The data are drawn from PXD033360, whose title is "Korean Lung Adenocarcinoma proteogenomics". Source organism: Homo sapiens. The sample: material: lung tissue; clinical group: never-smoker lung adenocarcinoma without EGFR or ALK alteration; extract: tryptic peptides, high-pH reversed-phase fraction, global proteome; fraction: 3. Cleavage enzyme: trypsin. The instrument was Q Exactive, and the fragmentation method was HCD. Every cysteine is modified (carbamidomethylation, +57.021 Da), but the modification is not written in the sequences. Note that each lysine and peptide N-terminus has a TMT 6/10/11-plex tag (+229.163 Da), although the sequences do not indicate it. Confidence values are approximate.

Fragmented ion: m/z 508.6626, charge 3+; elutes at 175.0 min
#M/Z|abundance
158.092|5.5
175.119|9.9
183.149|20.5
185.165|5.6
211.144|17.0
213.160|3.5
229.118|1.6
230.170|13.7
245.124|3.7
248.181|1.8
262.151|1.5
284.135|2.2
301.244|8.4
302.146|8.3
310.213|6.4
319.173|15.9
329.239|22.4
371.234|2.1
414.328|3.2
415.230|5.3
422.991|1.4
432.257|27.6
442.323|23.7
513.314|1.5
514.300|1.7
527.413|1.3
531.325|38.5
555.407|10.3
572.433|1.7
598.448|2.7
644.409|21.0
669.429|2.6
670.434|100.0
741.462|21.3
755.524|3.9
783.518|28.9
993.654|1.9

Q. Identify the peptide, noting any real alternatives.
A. VILDLPLVIGSR (confident)

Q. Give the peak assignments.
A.
ion	m/z
y1-NH3+	158.09
y1+	175.12
int(LP-CO)	183.15
int(LV-CO)	185.17
int(LP)	211.14
int(LV)	213.16
int(LD)	229.12
intact tag	230.17
y2-NH3+	245.12
y2+	262.15
a1+	301.24
y3-NH3+	302.15
int(PLV)	310.21
y3+	319.17
b1+	329.24
y7++	371.23
a2+	414.33
y4-NH3+	415.23
y4+	432.26
b2+	442.32
y5-H2O+	513.31
y5-NH3+	514.30
a3+	527.41
y5+	531.33
b3+	555.41
y6+	644.41
b4+	670.43
y7+	741.46
a5+	755.52
b5+	783.52
b7+	993.65

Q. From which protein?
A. Thioredoxin-interacting protein (TXNIP, Q9H3M7), residues 288 to 299.

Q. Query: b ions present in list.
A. b1, b2, b3, b4, b5 and b7.

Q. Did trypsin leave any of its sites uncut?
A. None.

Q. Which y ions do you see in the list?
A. y1, y2, y3, y4, y5, y6 and y7.